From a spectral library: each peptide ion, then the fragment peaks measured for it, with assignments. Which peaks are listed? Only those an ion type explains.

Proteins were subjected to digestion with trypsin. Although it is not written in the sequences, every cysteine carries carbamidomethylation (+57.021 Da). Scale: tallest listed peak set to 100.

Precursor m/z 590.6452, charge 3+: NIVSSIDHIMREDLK
* 129.102 14.10 = y1-H2O+
* 130.086 9.47 = y1-NH3+
* 147.113 14.09 = y1+
* 200.139 100.00 = a2+
* 228.134 22.22 = b2+
* 260.197 32.01 = y2+
* 375.223 2.92 = y3+
* 547.270 16.46 = b10-NH3++
* 904.490 3.19 = y7+
* 1041.555 8.97 = y8+
Posterior probability: 99%

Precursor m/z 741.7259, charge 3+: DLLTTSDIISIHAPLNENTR
* 175.107 1.21 = int. TT-CO
* 175.120 1.18 = y1+
* 181.109 1.68 = int. HA-CO
* 185.092 4.32 = int. TT-H2O
* 187.144 5.87 = int. LT-CO
* 197.129 2.11 = int. LT-H2O
* 201.124 100.00 = a2+
* 203.103 1.91 = int. TT
* 209.104 5.30 = int. HA
* 215.139 8.86 = int. LT
* 227.175 1.44 = int. LL
* 229.118 63.43 = b2+
* 286.104 1.79 = int. TSD-H2O
* 304.115 6.68 = int. TSD
* 316.150 3.99 = int. SDI
* 338.182 3.52 = int. SIH
* 342.201 11.50 = b3+
* 390.210 4.83 = y3+
* 405.161 6.87 = int. TTSD
* 409.218 1.70 = int. SIHA
* 417.199 2.24 = int. TSDI
* 425.239 1.81 = b4-H2O+
* 443.249 4.54 = b4+
* 454.233 1.40 = int. PLNE
* 613.322 2.13 = b6-H2O+
* 631.328 1.93 = b6+
* 633.295 1.91 = y5+
* 826.413 1.39 = y7-NH3+
* 843.432 57.91 = y7+
* 914.469 29.96 = y8+
* 1051.529 41.53 = y9+
* 1164.609 6.23 = y10+
* 1251.639 20.61 = y11+
* 1364.714 6.65 = y12+
Posterior probability: 99%

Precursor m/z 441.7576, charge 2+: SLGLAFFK
* 84.081 4.30 = imm K-NH3
* 86.096 33.62 = imm L/I
* 120.081 8.92 = imm F
* 129.102 4.85 = y1-H2O+
* 130.086 2.82 = y1-NH3+
* 143.118 2.95 = int. LG-CO
* 147.113 6.98 = y1+
* 171.112 5.59 = int. LG
* 173.128 100.00 = a2+
* 191.118 1.70 = int. AF-CO
* 201.123 11.16 = b2+
* 219.112 1.74 = int. AF
* 242.150 13.28 = int. GLA
* 258.145 3.27 = b3+
* 276.171 1.82 = y2-H2O+
* 294.181 13.75 = y2+
* 389.219 3.97 = int. GLAF
* 512.287 6.03 = y4+
* 682.392 14.86 = y6+
Posterior probability: 99%

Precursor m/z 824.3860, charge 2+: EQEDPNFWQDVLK
* 120.081 7.42 = imm F
* 129.102 11.00 = y1-H2O+
* 130.086 10.51 = y1-NH3+
* 147.113 18.19 = y1+
* 159.092 5.21 = imm W
* 184.108 5.26 = int. PN-CO
* 212.103 46.73 = int. PN
* 213.087 9.57 = int. DP
* 227.066 7.45 = int. ED-H2O
* 240.098 100.00 = b2-H2O+
* 241.082 18.80 = b2-NH3+
* 245.077 10.48 = int. ED
* 258.109 20.70 = b2+
* 260.196 20.96 = y2+
* 343.161 4.27 = int. QDV
* 359.171 15.72 = int. PNF
* 359.265 12.40 = y3+
* 369.140 16.17 = b3-H2O+
* 430.171 5.47 = int. WQD
* 474.293 18.76 = y4+
* 484.168 7.54 = b4-H2O+
* 529.238 4.49 = int. WQDV
* 585.328 6.91 = y5-NH3+
* 602.350 19.91 = y5+
* 673.309 7.04 = int. PNFWQ
* 935.499 21.89 = y7+
* 1049.536 13.94 = y8+
* 1129.572 6.36 = y9-NH3+
* 1146.594 72.41 = y9+
* 1261.616 13.24 = y10+
* 1262.637 8.39 = y10+ isotope
* 1372.648 5.08 = y11-H2O+
* 1390.669 13.16 = y11+
Posterior probability: 99%

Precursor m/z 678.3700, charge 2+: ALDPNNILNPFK
* 120.081 14.37 = imm F
* 129.102 16.00 = y1-H2O+
* 130.086 11.35 = y1-NH3+
* 147.113 21.91 = y1+
* 157.133 100.00 = a2+
* 184.108 5.86 = int. PN-CO
* 185.093 10.00 = int. DP-CO
* 185.128 58.11 = b2+
* 199.180 2.59 = int. IL-CO
* 200.139 2.30 = int. NI-CO
* 201.123 6.83 = int. LD-CO
* 212.103 28.22 = int. PN
* 213.087 4.96 = int. DP
* 217.134 8.59 = int. PF-CO
* 227.175 4.20 = int. IL
* 228.134 4.72 = int. NI
* 229.094 4.07 = int. NN
* 229.118 12.89 = int. LD
* 245.128 8.76 = int. PF
* 294.181 12.10 = y2+
* 300.155 20.87 = b3+
* 326.145 22.07 = int. PNN
* 327.127 3.92 = int. DPN
* 342.179 2.32 = int. NNI
* 359.171 2.19 = int. NPF
* 391.233 62.79 = y3+
* 439.231 17.43 = int. PNNI
* 441.173 6.40 = int. DPNN
* 488.251 5.98 = y4-NH3+
* 505.277 27.73 = y4+
* 528.795 12.25 = y9++
* 552.311 6.80 = int. PNNIL
* 618.360 39.23 = y5+
* 666.359 9.77 = int. PNNILN
* 721.349 2.40 = b7-NH3+
* 731.440 16.74 = y6+
* 845.486 16.22 = y7+
* 942.500 2.22 = y8-NH3+
* 959.534 17.19 = y8+
* 1039.550 2.21 = y9-NH3+
* 1056.585 39.92 = y9+
* 1171.608 13.16 = y10+
Posterior probability: 99%